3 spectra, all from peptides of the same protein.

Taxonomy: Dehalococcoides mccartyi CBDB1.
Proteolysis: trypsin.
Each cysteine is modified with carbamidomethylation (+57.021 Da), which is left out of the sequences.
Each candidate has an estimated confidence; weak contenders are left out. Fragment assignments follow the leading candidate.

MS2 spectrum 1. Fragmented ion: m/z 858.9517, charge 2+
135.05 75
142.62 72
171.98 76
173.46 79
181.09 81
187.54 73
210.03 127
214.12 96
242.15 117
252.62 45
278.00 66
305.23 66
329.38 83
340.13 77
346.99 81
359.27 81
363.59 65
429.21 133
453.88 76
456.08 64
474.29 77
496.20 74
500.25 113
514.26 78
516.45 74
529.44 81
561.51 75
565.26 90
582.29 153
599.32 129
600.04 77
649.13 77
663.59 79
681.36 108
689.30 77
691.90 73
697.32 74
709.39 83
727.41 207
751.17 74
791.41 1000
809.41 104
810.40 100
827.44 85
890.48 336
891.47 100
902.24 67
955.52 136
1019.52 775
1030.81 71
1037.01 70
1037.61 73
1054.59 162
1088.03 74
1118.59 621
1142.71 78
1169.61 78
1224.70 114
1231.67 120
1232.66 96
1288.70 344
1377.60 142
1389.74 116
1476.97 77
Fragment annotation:
mz,ion
791.41,y7
1019.52,y9
1118.59,y10
1288.70,y12
890.48,y8
727.41,y7-CH4SO
1054.59,y10-CH4SO
582.29,b6-NH3
955.52,y9-CH4SO
429.21,b4
599.32,b6
1231.67,y11
1389.74,y13
681.36,b7-NH3
809.41,y15++
810.40,b8-NH3
214.12,b2
827.44,b8
Leading candidate: VNNTGLVEVPM[Oxidation]GTTLR
How sure: 0.99

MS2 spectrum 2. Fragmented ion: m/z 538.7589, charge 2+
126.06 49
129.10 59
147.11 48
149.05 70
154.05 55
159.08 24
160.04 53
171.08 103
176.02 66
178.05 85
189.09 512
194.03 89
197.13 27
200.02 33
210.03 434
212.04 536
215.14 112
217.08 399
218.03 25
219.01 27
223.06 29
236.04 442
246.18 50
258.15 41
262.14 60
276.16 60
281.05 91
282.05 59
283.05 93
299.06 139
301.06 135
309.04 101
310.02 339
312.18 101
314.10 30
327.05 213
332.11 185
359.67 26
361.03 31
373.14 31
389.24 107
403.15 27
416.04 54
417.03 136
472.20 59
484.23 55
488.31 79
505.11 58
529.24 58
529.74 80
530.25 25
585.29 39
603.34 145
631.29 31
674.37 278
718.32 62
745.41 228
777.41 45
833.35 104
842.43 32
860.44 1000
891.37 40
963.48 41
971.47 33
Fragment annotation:
mz,ion
860.44,y8
189.09,a2
217.08,b2
674.37,y6
745.41,y7
332.11,b3
603.34,y5
389.24,y3
488.31,y4
276.16,y2
129.10,y1-H2O
147.11,y1
258.15,y2-H2O
971.47,y9-H2O
842.43,y8-H2O
373.14,int(DAAD)
314.10,b3-H2O
403.15,b4
Leading candidate: SEDAADVIEK
How sure: 0.99

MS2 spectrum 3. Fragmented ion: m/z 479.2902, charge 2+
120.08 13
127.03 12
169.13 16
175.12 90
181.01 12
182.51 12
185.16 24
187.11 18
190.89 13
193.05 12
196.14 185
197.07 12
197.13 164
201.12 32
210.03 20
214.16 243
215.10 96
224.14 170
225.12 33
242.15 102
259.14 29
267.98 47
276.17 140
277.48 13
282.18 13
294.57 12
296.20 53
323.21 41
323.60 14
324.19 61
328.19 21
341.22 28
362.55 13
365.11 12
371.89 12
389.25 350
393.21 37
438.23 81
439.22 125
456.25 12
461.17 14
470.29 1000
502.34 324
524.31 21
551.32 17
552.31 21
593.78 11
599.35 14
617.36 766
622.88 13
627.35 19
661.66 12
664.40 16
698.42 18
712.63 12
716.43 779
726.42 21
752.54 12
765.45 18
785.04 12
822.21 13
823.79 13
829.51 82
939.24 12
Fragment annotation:
mz,ion
470.29,precursor-H2O++
716.43,y6
617.36,y5
389.25,y3
502.34,y4
214.16,a2
224.14,b2-H2O
276.17,y2
439.22,b4-NH3
242.15,b2
215.10,int(VD)
175.12,y1
829.51,y7
438.23,b4-H2O
324.19,b3-NH3
323.21,b3-H2O
225.12,b2-NH3
259.14,y2-NH3
341.22,b3
328.19,int(LVD)
552.31,b5-NH3
187.11,int(VD-CO)
765.45,b7-H2O
698.42,y6-H2O
551.32,b5-H2O
664.40,b6-H2O
599.35,y5-H2O
456.25,b4
Leading candidate: QLVDILTR
How sure: 0.99

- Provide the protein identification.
  Hydrogenase subunit HymB (cbdbA846, A0A916KMF7).

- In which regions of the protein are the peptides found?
  SEDAADVIEK (92-101), VNNTGLVEVPMGTTLR (380-395), QLVDILTR (487-494).

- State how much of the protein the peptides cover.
  They cover 5% of the protein, 34 of its 640 residues.